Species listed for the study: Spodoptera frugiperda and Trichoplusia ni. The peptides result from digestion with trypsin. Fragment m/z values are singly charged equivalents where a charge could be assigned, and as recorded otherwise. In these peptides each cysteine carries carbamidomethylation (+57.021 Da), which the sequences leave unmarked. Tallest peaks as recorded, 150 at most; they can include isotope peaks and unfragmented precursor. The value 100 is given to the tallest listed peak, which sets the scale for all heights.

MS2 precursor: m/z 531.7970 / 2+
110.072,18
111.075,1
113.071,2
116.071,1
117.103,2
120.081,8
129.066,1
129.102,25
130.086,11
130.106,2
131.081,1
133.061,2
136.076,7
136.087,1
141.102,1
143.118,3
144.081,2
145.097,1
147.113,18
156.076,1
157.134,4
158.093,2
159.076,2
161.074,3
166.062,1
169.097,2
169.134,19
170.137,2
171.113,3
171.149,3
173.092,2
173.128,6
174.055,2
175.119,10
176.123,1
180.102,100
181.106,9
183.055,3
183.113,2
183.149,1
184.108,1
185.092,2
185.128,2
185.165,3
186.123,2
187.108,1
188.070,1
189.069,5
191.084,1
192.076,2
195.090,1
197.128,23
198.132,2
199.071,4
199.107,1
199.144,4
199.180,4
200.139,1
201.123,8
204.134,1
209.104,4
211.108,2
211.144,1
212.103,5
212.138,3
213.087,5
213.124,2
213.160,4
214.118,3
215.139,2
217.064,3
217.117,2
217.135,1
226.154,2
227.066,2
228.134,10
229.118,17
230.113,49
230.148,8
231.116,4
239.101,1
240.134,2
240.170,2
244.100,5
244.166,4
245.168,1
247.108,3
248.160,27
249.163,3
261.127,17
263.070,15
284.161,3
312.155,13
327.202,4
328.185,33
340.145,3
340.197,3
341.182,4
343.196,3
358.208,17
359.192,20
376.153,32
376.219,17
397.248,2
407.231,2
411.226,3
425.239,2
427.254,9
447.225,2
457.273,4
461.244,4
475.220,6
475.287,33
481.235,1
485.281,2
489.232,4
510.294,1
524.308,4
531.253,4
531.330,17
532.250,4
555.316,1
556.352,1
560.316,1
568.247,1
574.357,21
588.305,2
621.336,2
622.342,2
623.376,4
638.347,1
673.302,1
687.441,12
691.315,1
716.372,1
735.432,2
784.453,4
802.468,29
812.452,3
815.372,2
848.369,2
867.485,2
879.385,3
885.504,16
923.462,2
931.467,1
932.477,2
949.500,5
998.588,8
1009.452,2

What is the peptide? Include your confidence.
1. LM(ox)DLVVQTK [high]

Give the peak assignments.
129.102 -> y1-H2O, 130.086 -> y1-NH3, 130.106 -> y1-H2O M+1, 147.113 -> y1, 197.128 -> b2-CH4SO, 198.132 -> b2-CH4SO M+1, 230.148 -> y2-H2O, 248.160 -> y2, 249.163 -> y2 M+1, 261.127 -> b2, 312.155 -> b3-CH4SO, 327.202 -> internal VVQ, 328.185 -> internal DLV, 358.208 -> y3-H2O, 359.192 -> y3-NH3, 376.153 -> b3, 376.219 -> y3, 425.239 -> b4-CH4SO, 427.254 -> internal DLVV, 457.273 -> y4-H2O, 475.220 -> internal M(ox)DLV, 475.287 -> y4, 524.308 -> b5-CH4SO, 574.357 -> y5, 588.305 -> b5, 623.376 -> b6-CH4SO, 687.441 -> y6, 784.453 -> y7-H2O, 802.468 -> y7, 885.504 -> y8-CH4SO, 932.477 -> y8-NH3, 949.500 -> y8

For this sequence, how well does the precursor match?
The computed m/z is 531.7968; the error is therefore +0.3 ppm.